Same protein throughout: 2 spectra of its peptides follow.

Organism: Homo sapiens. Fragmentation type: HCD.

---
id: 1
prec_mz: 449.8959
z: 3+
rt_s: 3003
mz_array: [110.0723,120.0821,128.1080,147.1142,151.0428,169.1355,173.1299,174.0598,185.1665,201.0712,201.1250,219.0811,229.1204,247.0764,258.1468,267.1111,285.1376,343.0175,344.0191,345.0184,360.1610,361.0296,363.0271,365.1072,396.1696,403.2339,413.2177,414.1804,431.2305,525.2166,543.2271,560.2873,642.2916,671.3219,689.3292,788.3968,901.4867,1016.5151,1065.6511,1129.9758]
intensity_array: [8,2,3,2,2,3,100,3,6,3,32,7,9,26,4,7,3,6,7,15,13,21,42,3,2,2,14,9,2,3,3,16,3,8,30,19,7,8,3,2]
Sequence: SLMDLVEFHEK (very strong)
Annotation: 110.0723 (imm. H) | 120.0821 (imm. F) | 147.1142 (y_1+) | 173.1299 (a_2+) | 201.1250 (b_2+) | 219.0811 (MD-CO internal) | 229.1204 (DL internal) | 247.0764 (MD internal) | 258.1468 (y_2-H2O+) | 267.1111 (HE internal) | 285.1376 (FH internal) | 360.1610 (LMD internal) | 396.1696 (EFH-H2O internal) | 413.2177 (y_3+) | 414.1804 (EFH internal) | 543.2271 (EFHE internal) | 560.2873 (y_4+) | 671.3219 (y_5-H2O+) | 689.3292 (y_5+) | 788.3968 (b_7+) | 901.4867 (y_7+) | 1016.5151 (y_8+)

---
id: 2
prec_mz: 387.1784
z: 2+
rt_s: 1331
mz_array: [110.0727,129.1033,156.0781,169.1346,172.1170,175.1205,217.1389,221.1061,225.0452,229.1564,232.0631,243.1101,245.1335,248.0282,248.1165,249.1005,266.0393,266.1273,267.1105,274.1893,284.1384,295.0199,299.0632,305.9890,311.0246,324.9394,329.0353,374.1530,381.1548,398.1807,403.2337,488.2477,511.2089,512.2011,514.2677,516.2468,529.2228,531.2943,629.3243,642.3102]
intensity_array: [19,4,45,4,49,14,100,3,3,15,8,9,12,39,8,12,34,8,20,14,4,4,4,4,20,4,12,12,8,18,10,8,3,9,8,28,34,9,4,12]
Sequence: MLMNQH (very strong)
Annotation: 110.0727 (imm. H) | 156.0781 (y_1+) | 217.1389 (a_2+) | 243.1101 (NQ internal) | 245.1335 (b_2+) | 266.1273 (y_2-H2O+) | 267.1105 (y_2-NH3+) | 284.1384 (y_2+) | 374.1530 (MNQ internal) | 381.1548 (y_3-NH3+) | 398.1807 (y_3+) | 511.2089 (y_4-H2O+) | 512.2011 (y_4-NH3+) | 529.2228 (y_4+) | 642.3102 (y_5+)

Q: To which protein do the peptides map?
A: [Pyruvate dehydrogenase (acetyl-transferring)] kinase isozyme 4, mitochondrial (PDK4, Q16654).

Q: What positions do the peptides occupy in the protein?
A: SLMDLVEFHEK (95-105), MLMNQH (171-176).

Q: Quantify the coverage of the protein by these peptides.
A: Out of 411 residues, 17; that is 4%.